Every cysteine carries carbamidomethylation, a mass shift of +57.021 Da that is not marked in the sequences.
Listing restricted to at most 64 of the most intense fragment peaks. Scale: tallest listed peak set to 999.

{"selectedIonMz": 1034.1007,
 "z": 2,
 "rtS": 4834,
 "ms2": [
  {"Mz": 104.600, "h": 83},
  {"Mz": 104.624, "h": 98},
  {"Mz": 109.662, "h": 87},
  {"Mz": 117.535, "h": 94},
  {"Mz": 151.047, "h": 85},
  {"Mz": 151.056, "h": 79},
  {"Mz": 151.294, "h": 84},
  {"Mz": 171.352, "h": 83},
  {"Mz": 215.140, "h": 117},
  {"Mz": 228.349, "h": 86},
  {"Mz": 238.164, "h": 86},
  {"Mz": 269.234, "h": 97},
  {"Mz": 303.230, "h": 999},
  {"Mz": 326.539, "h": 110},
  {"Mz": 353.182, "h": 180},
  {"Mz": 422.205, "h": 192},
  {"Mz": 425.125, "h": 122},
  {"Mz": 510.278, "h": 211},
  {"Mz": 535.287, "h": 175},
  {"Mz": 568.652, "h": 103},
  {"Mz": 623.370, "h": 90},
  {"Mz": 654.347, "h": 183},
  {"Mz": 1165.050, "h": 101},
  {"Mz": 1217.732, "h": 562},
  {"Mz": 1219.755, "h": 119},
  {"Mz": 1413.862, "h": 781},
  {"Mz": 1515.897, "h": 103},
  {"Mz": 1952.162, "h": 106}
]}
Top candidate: (-17.03)-QLQSLTPVPALSILLPTHR
Confidence: fairly confident
Intensity explained: 48%
Backbone bonds with an ion: 5 of 18
Organism: Synechocystis sp.
Order not shown by the fragments: Q1-Q3, S4-T6, P7-V8, P9-L14, P16-R19
Peak labels: y4 510.278, y5 623.370, y11 1217.732, y13 1413.862, b3 353.182, b6 654.347, b4-H2O 422.205, b5-H2O 535.287, int(LT) 215.140

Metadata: Organism of origin: Synechocystis sp. PCC 6803. Sample conditions: strain: FLAG-ChlG/ΔchlG/ΔhliC; genotype: FLAG-tagged ChlG, chlG deletion, hliC knockout; material: thylakoid membranes; treatment: high light (300 µmol photons m-2 s-1); time: 2 h high light; medium: BG11; extract: anti-FLAG pulldown of FLAG-ChlG complexes. Peptides were generated by digestion with trypsin. Measurements were performed with Q Exactive HF as the instrument.